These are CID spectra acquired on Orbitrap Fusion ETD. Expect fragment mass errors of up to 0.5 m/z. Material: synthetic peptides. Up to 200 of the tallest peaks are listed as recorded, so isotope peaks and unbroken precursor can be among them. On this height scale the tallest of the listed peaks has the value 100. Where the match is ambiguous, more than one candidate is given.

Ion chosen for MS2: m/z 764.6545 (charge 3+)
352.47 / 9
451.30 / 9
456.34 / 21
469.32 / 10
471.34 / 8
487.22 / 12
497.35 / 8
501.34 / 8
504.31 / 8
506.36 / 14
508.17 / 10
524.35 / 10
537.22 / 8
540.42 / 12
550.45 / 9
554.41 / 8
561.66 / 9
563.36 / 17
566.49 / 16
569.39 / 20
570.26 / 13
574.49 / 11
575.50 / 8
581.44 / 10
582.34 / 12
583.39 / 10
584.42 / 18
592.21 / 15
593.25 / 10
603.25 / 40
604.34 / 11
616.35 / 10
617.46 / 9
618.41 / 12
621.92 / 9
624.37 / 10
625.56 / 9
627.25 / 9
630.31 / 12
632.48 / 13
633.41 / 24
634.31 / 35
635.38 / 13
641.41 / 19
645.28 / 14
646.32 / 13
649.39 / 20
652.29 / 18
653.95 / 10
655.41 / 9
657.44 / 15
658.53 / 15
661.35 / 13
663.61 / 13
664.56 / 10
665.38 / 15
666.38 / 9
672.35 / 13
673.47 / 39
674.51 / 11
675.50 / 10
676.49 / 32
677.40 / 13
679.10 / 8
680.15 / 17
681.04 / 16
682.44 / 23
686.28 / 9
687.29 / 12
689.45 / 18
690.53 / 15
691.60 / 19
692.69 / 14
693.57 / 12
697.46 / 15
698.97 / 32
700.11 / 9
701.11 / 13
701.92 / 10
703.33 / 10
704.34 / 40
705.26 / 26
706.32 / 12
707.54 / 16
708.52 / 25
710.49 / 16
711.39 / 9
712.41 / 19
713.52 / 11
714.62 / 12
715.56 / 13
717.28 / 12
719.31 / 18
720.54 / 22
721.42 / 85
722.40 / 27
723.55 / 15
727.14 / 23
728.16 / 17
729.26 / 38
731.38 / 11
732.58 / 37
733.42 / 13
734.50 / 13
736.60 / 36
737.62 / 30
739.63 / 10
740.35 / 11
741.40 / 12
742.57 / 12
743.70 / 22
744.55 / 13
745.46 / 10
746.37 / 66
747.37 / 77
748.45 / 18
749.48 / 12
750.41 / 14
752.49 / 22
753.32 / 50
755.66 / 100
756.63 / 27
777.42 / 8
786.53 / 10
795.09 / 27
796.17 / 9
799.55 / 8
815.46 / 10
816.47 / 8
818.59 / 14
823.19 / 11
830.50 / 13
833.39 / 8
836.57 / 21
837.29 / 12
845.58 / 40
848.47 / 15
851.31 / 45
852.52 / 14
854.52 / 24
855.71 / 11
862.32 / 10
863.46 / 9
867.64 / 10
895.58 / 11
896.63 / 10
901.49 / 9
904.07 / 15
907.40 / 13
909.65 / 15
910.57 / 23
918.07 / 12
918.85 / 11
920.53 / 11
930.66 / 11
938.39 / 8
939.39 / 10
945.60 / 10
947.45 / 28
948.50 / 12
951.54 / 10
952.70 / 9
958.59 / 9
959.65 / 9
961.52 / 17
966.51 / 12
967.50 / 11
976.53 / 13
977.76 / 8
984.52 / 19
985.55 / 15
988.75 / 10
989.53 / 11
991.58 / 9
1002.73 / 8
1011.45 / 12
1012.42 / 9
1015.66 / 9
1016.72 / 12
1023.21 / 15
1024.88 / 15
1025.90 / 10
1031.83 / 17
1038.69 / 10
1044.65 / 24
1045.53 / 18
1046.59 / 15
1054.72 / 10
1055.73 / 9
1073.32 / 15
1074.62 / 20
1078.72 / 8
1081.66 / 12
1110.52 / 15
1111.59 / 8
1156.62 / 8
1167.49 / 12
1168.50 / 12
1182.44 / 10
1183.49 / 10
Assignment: DFAHVFTEYGNC[Carbamidomethyl]FTFNHGE (prob. 0.99)
PTMs: carbamidomethylation on C12; Formula: C104H134N26O32S; Share of listed intensity explained: 13%; Cleavages seen: 8 of 18; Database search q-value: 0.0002; Termini: one end was not made by the enzyme; Stretches of unproven order: D1-F6, T7-E8, F15-E19
Peak labels:
  603.25 y5
  704.34 y6
  851.31 y7
  1011.45 y8
  1182.44 y10
  673.47 y11 2+
  717.28 b6
  947.45 b8
  1110.52 b9
  1167.49 b10
  721.42 b12 2+
  845.58 b14 2+
  604.34 y5 M+1
  948.50 b8 M+1
  1012.42 y8 M+1
  1111.59 b9 M+1